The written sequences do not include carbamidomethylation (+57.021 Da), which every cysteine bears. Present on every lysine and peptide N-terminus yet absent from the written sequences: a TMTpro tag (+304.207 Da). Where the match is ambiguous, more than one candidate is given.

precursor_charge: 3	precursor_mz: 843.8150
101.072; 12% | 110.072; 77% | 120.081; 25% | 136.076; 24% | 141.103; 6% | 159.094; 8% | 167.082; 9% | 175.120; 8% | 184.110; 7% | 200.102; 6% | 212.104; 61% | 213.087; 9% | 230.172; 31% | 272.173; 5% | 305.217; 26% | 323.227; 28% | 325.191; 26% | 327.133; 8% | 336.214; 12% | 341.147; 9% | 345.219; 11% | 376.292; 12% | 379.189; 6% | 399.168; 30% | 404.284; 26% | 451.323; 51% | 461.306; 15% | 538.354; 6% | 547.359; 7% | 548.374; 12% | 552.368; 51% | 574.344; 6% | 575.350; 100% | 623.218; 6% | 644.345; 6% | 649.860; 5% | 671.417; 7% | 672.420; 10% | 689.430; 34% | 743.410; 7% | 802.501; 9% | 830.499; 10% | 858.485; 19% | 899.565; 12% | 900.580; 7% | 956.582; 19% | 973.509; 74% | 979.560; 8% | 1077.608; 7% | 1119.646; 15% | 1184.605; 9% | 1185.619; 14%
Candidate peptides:
* VGNPWDPNILYGPLHTK: 99%
Calculated mass: 2528.4037 Da | Precursor mass error: +7.7 ppm | Share of listed intensity explained: 74% | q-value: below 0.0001 | Source protein: Alpha-aminoadipic semialdehyde dehydrogenase (Aldh7a1, Q9DBF1) | Residues: 359-375 | Species: Mus musculus
Ion assignments:
  110.072 Imm-H
  136.076 Imm-Y
  159.094 Imm-W
  184.110 internal NP-CO
  212.104 internal NP
  213.087 internal DP
  305.217 tag ion
  325.191 internal PNI
  327.133 internal DPN
  336.214 y3-H2O++
  345.219 y3++
  376.292 a1
  399.168 internal PWD
  404.284 b1
  451.323 y1
  461.306 b2
  547.359 a3
  552.368 y2
  575.350 b3
  671.417 y3-H2O
  689.430 y3
  858.485 b5
  899.565 y5
  956.582 y6
  973.509 b6
  1119.646 y7
  1184.605 b8

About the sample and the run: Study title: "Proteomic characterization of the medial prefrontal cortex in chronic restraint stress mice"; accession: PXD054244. Taxonomy: Mus musculus. Conditions of this sample: material: medial prefrontal cortex. Peptides were generated by digestion with trypsin. The peptides were measured on Orbitrap Fusion Lumos.